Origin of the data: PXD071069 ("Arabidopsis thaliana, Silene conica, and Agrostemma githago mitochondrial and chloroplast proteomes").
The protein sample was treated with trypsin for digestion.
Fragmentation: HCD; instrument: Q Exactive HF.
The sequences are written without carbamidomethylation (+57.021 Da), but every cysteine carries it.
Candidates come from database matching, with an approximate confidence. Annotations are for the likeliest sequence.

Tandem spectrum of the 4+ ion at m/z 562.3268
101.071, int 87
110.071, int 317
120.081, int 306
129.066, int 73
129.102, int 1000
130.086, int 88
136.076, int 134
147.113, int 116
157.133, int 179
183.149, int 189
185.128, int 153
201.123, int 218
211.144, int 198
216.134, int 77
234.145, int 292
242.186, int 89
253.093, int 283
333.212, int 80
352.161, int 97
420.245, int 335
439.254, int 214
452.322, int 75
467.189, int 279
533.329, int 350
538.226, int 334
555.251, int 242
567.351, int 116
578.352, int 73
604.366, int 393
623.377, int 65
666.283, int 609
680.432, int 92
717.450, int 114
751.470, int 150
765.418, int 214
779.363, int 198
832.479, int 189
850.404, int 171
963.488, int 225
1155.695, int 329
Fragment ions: 101.07 (imm(Q)); 110.07 (imm(H)); 129.10 (y1-H2O); 130.09 (y1-NH3); 147.11 (y1); 157.13 (int IA-CO); 183.15 (int PL-CO); 185.13 (int IA); 201.12 (int LS); 211.14 (int PL); 216.13 (y2-H2O); 234.15 (y2); 242.19 (int LK); 253.09 (b2); 333.21 (y3); 352.16 (b3); 420.25 (y4); 439.25 (int PLID); 452.32 (int LKPL); 467.19 (b4); 533.33 (y5); 538.23 (b5); 578.35 (y11 2+); 604.37 (y6); 623.38 (int PLIDLA); 666.28 (b6); 717.45 (y7); 765.42 (b14 2+); 779.36 (b7); 832.48 (y8); 850.40 (b8); 963.49 (b9); 1155.70 (y11)
Call: HDVDAQIALKPLIDLALSVSK
Confidence: near certain
Modified residues: none
Calculated mass: 2245.2682 Da
Mass error: +4.4 ppm
Intensity explained: 87%
Cleavages seen: 17 of 20
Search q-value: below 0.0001
Observed mass: 2245.278 Da
Residues whose order the peaks leave open: H1-D2, P11-I13